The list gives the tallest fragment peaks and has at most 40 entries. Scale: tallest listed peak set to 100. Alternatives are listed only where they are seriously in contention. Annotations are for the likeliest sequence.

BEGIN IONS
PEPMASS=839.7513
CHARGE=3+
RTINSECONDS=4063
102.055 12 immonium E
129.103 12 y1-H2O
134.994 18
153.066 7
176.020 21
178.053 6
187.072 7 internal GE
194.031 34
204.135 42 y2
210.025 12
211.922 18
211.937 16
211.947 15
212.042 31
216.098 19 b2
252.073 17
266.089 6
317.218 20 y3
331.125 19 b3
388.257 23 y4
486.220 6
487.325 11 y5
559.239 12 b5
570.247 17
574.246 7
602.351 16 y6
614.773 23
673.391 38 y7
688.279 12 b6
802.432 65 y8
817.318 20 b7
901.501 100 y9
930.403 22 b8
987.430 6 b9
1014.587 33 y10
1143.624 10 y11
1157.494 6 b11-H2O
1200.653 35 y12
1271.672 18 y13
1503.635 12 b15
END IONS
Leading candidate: SQDLDEELGSTAAGEIVEADVAIGK 99%
Mods: none; Formula: C105H173N27O44; Calculated mass: 2516.2130 Da; Explained intensity: 69%; From protein: Bromodomain-containing protein 8 (BRD8, Q9H0E9); Measured neutral mass: 2516.232 Da

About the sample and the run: Sample origin: Homo sapiens. Experimental condition: strain: U2OS; material: cells; method: Q Exactive HF; fraction: F1. Protease used: trypsin. Which fragmentation method? HCD.